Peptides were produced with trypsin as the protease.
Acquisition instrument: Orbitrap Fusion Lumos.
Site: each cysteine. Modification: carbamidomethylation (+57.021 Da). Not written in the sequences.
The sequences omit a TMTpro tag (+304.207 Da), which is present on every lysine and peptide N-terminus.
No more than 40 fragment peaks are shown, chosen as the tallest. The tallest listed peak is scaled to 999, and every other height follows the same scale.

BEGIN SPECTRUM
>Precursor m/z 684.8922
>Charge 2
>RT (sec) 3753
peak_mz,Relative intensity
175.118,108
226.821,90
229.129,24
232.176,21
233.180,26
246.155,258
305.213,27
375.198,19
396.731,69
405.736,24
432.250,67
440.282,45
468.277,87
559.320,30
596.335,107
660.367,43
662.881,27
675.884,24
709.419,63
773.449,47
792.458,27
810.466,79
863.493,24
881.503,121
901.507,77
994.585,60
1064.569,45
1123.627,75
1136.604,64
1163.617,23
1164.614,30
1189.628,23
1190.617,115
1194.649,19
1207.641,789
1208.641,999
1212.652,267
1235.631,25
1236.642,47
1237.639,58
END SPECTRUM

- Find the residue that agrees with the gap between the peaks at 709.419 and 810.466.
  The interval measures 101.047 and matches threonine (T), residue mass 101.048.

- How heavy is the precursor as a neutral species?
  Result 1367.770 Da; calc: (m/z − 1.00728) × 2.

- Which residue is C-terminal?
  R, arginine.

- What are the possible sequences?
  #1 YQLTALEAR, 0.99

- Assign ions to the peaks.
  y1 at 175.118 | y2-NH3 at 229.129 | y2 at 246.155 | tag ion at 305.213 | y3 at 375.198 | a1 at 440.282 | b1 at 468.277 | y5 at 559.320 | b2 at 596.335 | y6 at 660.367 | p-H2O++ at 675.884 | b3 at 709.419 | y7 at 773.449 | b4-H2O at 792.458 | b4 at 810.466 | b5-H2O at 863.493 | b5 at 881.503 | y8 at 901.507 | b6 at 994.585 | b7 at 1123.627